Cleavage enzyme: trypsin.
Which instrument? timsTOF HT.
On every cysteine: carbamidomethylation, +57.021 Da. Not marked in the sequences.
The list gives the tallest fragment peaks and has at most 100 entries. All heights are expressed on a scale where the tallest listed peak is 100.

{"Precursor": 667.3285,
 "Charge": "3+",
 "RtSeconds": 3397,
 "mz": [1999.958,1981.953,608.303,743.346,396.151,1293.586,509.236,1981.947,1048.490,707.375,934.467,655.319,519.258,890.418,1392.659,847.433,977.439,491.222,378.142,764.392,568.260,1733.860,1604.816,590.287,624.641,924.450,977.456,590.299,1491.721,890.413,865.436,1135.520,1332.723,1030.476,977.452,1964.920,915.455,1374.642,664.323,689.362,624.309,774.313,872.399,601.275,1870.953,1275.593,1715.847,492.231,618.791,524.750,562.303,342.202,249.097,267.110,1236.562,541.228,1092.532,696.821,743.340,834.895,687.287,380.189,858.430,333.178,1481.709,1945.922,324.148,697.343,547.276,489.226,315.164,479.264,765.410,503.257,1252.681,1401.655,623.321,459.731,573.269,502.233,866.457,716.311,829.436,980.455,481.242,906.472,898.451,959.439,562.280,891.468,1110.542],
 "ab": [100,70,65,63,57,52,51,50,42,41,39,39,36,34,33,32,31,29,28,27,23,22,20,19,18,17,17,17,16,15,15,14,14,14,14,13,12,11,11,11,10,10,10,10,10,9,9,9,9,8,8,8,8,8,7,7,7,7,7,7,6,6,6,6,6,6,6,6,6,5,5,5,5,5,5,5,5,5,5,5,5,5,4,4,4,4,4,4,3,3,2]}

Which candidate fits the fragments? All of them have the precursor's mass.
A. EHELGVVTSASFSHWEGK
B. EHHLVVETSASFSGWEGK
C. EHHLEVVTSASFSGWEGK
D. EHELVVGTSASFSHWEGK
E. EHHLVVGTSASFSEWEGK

(D)
For the b and y ions, the match counts are 22 for A, 5 for B, 5 for C, 27 for D and 5 for E.

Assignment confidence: 0.99
Explained peaks: [(249.10, "b2-H2O"), (267.11, "b2"), (315.16, "y3-H2O"), (324.15, "int(HW)"), (333.18, "y3"), (342.20, "int(ELV)"), (378.14, "b3-H2O"), (396.15, "b3"), (479.26, "int(HELV)"), (481.24, "a4"), (489.23, "y8++"), (491.22, "b4-H2O"), (502.23, "y4-NH3"), (503.26, "b10-H2O++"), (509.24, "b4"), (519.26, "y4"), (524.75, "y9++"), (568.26, "y10++"), (590.30, "b5-H2O"), (608.30, "b5"), (618.79, "y11++"), (624.31, "y17+++"), (624.64, "y17+++ isotope"), (689.36, "b6-H2O"), (696.82, "y13++"), (707.38, "b6"), (743.35, "y6"), (764.39, "b7"), (847.43, "b8-H2O"), (858.43, "y16-H2O++"), (865.44, "b8"), (872.40, "y7-H2O"), (890.41, "y7"), (934.47, "b9-H2O"), (959.44, "y8-H2O"), (977.45, "y8"), (1030.48, "y9-H2O"), (1048.49, "y9"), (1092.53, "b11-H2O"), (1110.54, "b11"), (1135.52, "y10"), (1236.56, "y11"), (1275.59, "y12-H2O"), (1293.59, "y12"), (1374.64, "y13-H2O"), (1392.66, "y13"), (1481.71, "b14"), (1491.72, "y14"), (1604.82, "y15"), (1715.85, "y16-H2O"), (1733.86, "y16"), (1999.96, "parent")]